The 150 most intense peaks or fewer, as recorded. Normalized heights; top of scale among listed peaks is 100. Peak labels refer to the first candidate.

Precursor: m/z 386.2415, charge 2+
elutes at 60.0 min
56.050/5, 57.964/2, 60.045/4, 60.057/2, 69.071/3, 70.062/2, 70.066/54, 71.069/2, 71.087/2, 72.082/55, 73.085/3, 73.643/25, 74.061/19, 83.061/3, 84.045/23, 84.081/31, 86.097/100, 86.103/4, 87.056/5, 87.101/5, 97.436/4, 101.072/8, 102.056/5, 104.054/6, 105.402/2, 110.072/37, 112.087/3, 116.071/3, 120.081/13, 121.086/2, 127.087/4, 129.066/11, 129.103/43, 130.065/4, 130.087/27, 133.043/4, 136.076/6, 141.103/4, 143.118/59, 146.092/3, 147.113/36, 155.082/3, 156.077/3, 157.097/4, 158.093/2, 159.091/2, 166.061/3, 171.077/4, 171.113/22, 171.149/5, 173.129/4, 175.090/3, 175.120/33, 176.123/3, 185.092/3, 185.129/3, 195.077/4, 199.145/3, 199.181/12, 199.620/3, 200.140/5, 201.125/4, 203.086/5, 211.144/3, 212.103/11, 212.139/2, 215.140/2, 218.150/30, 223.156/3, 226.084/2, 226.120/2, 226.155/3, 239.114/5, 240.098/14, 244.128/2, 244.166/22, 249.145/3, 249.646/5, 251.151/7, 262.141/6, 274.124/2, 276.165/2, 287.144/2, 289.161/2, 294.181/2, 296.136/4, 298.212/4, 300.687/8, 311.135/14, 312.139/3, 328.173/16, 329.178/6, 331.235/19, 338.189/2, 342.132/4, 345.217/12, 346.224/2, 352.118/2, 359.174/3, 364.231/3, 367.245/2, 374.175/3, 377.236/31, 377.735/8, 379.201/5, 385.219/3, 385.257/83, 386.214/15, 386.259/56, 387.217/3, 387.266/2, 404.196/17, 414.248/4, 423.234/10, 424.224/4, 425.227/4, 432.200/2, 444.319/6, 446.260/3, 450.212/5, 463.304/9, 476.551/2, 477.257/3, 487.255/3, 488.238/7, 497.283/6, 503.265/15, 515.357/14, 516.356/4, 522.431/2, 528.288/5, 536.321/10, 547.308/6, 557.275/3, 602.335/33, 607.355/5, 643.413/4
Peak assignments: imm(Q-NH3) at 84.045, imm(K-NH3) at 84.081, imm(L/I) at 86.097, imm(L/I) M+1 at 87.101, a1 at 101.072, y1-H2O at 129.103, y1-NH3 at 130.087, y1 at 147.113, y2-H2O at 200.140, y2-NH3 at 201.125, y2 at 218.150, b2-H2O at 239.114, b2-NH3 at 240.098, internal ALL at 298.212, b3-NH3 at 311.135, b3-NH3 M+1 at 312.139, y3 at 331.235, precursor-H2O²⁺ at 377.236, precursor-H2O²⁺ M+1 at 377.735, b4-H2O at 423.234, b4-NH3 at 424.224, y4 at 444.319, y5 at 515.357, y5 M+1 at 516.356, b5-H2O at 536.321, b6-H2O at 607.355, y6 at 643.413
Putative peptide: QQALLAK, 0.99
Elemental formula: C34H62N10O10; Monoisotopic mass: 770.4650 Da; From protein: DnaJ homolog subfamily C member 2 (Dnajc2, P54103); Location: 333-339; Species: Mus musculus; Observed mass: 770.468 Da; Order not shown by the fragments: none

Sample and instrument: The biological source of the sample is Mus musculus. Digestion: trypsin. Instrument: Q Exactive Plus, HCD.